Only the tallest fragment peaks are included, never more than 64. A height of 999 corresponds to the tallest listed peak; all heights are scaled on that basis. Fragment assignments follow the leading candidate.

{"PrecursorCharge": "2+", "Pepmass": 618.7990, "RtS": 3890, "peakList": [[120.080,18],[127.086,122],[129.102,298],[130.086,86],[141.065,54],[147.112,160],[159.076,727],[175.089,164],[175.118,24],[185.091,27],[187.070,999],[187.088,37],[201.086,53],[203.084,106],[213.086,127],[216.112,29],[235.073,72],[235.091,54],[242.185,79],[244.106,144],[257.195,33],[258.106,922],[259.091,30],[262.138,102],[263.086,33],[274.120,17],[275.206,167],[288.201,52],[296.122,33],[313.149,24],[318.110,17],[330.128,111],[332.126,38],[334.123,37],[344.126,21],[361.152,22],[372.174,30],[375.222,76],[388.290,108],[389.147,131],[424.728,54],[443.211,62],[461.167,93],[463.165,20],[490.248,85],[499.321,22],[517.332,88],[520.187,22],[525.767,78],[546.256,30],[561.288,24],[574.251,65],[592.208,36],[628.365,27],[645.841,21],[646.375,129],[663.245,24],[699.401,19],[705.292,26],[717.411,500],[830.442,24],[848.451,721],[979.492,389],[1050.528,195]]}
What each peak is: 187.070: b2 | 258.106: b3 | 159.076: a2 | 848.451: y7 | 717.411: y6 | 979.492: y8 | 129.102: y1-H2O | 1050.528: y9 | 275.206: y2 | 175.089: int(AM-CO) | 147.112: y1 | 389.147: b4 | 646.375: y5 | 330.128: int(AEE) | 388.290: y3 | 203.084: int(AM) | 461.167: int(MAEE) | 517.332: y4 | 130.086: y1-NH3 | 490.248: y8²⁺ | 242.185: int(LK) | 525.767: y9²⁺ | 443.211: int(AEEL) | 424.728: y7²⁺ | 235.091: int(MM-CO) | 201.086: int(AE) | 332.126: int(MAE) | 334.123: int(AMM) | 257.195: y2-H2O | 263.086: int(MM) | 259.091: int(EE) | 372.174: int(EEL) | 628.365: y5-H2O | 830.442: y7-H2O | 561.288: y10²⁺ | 499.321: y4-H2O | 520.187: b5 | 361.152: a4 | 463.165: int(MMAE) | 699.401: y6-H2O | 274.120: int(AAM)
Proposed sequence: DAAMMAEELKK
Reliability: almost certain
Chemical formula: C51H89N13O18S2 | Calculated monoisotopic mass: 1235.5890 Da | Backbone bonds with an ion: 10 of 10 | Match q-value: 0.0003 | Observed mass: 1235.583 Da | Order not fixed by the main ion series: none

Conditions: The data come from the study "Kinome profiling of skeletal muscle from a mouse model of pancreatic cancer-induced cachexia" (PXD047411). Sample: Mus musculus. Sample details: strain: C57BL/6J; material: quadriceps muscle; extract: multiplexed kinase inhibitor bead enrichment. Cleaved with trypsin. These are HCD spectra acquired on Q Exactive HF.